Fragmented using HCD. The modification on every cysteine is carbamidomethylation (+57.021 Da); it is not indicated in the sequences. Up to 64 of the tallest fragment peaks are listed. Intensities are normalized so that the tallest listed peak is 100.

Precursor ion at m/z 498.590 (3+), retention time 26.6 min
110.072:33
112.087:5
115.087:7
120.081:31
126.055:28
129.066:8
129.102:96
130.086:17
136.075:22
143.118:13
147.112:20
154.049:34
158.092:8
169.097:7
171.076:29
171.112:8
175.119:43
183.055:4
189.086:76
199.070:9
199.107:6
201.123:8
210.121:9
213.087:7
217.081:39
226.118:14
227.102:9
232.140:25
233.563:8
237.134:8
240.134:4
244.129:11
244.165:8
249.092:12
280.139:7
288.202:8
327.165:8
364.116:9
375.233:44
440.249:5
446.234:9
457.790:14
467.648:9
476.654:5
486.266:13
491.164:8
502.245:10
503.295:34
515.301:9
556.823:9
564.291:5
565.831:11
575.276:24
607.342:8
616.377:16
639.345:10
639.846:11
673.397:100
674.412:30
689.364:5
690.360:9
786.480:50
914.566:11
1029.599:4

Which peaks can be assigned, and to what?
175.119 y1 +R; 288.202 y2 +L; 375.233 y3 +S; 503.295 y4 +Q; 616.377 y5 +L; 673.397 y6 +G; 786.480 y7 +L; 914.566 y8 +K; 457.790 y8^2; 1029.599 y9 +D; 515.301 y9^2; 565.831 y10^2 +T; 639.345 y11^2 +M(+15.99); 217.081 b2 +SE; 364.116 b3 +M(+15.99); 158.092 y1-NH3; 486.266 y4-NH3; 556.823 y10-H2O^2; 607.342 y11-CH4SO^2; 199.070 b2-H2O; 189.086 a2; 143.118 int. LG-CO; 171.112 int. LG; 201.123 int. SL; 244.129 int. DK; 112.087 immonium R-NH3; 639.846 y11^2 M+1

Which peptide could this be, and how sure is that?
- SEM(+15.99)TDKLGLQSLR, fairly confident

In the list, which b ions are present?
b2 and b3.

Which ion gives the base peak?
m/z 673.397 corresponds to y6, i.e. the last 6 residues (GLQSLR), charge 1+.

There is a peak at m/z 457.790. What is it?
mz=457.790; ion=y8^2; description=the last 8 residues (KLGLQSLR), charge 2+

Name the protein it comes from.
ADP-ribosylation factor 4 (ARF4, P18085), residues 137 to 149.